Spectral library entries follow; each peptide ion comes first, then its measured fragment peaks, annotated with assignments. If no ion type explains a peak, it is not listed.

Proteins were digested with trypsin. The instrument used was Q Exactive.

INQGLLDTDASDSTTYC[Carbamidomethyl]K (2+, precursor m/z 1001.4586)
228.135 60 b_2
243.109 70 internal NQ
299.171 44 internal QGL
300.130 72 internal NQG
307.143 76 y_2
339.165 17 b_3-NH3
396.187 53 b_4-NH3
413.214 78 b_4
470.206 27 y_3
509.272 27 b_5-NH3
571.254 31 y_4
672.302 14 y_5
759.333 57 y_6
874.362 16 y_7
1032.430 23 y_9
1147.459 46 y_10
1248.500 76 y_11
1363.534 100 y_12
1476.614 46 y_13
1477.614 65 y_13 iso1
1646.716 51 y_15
Probability: 99%

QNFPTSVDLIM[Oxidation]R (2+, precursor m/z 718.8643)
101.071 21 a_1
120.081 100 imm(F)
158.092 5 y_1-NH3
171.113 19 internal PT-CO
175.119 18 y_1
199.108 8 internal PT
225.098 47 b_2-H2O
226.082 36 b_2-NH3
243.109 66 b_2
372.167 15 b_3-H2O
373.151 15 b_3-NH3
390.177 16 b_3
435.238 4 y_3
484.324 8 y_4-CH4SO
548.322 8 y_4
599.351 13 y_5-CH4SO
663.350 5 y_5
698.418 7 y_6-CH4SO
762.417 5 y_6
785.451 14 y_7-CH4SO
849.448 6 y_7
886.500 6 y_8-CH4SO
950.496 5 y_8
983.551 79 y_9-CH4SO
1047.548 42 y_9
1130.616 7 y_10-CH4SO
1194.616 4 y_10
Probability: 99%

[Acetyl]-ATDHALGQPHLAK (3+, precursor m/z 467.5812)
101.072 39 imm(Q)
110.072 100 imm(H)
114.055 34 b_1
129.102 65 y_1-H2O
130.087 42 y_1-NH3
147.113 45 y_1
201.123 24 y_2-NH3
218.150 17 y_2
324.130 7 internal DHA
331.234 18 y_3
348.202 7 internal PHL
354.141 8 internal TDH
419.240 9 internal PHLA
425.178 10 internal TDHA
520.216 5 b_5-H2O
538.227 42 b_5
565.347 50 y_5
651.310 21 b_6
708.330 11 b_7
750.421 8 y_7
836.388 6 b_8
Probability: 99%

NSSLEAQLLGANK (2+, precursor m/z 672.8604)
101.071 5 imm(Q)
129.066 18 internal GA
129.102 30 y_1-H2O
130.086 7 y_1-NH3
147.113 14 y_1
173.129 20 internal SL-CO
174.088 48 a_2
184.072 8 b_2-H2O
185.056 13 b_2-NH3
200.103 9 internal AQ
201.123 14 internal SL
202.082 100 b_2
214.155 5 internal QL-CO
215.139 3 internal LE-CO
227.175 2 internal LL
242.150 5 internal QL
243.109 2 internal GAN
243.134 10 internal LE
244.129 8 y_2-NH3
261.119 3 a_3
261.156 24 y_2
271.104 58 b_3-H2O
272.088 6 b_3-NH3
289.114 12 b_3
311.135 8 internal EAQ-H2O
312.155 5 internal SLE-H2O
313.187 8 internal AQL
329.145 10 internal EAQ
330.166 3 internal SLE
332.192 11 y_3
355.233 3 internal QLL
384.188 15 b_4-H2O
389.215 59 y_4
442.230 9 internal LEAQ
485.271 3 y_5-NH3
502.298 36 y_5
615.383 28 y_6
726.415 10 y_7-NH3
743.442 13 y_7
814.479 46 y_8
925.508 8 y_9-H2O
943.521 41 y_9
1056.605 19 y_10
1143.636 17 y_11
Probability: 99%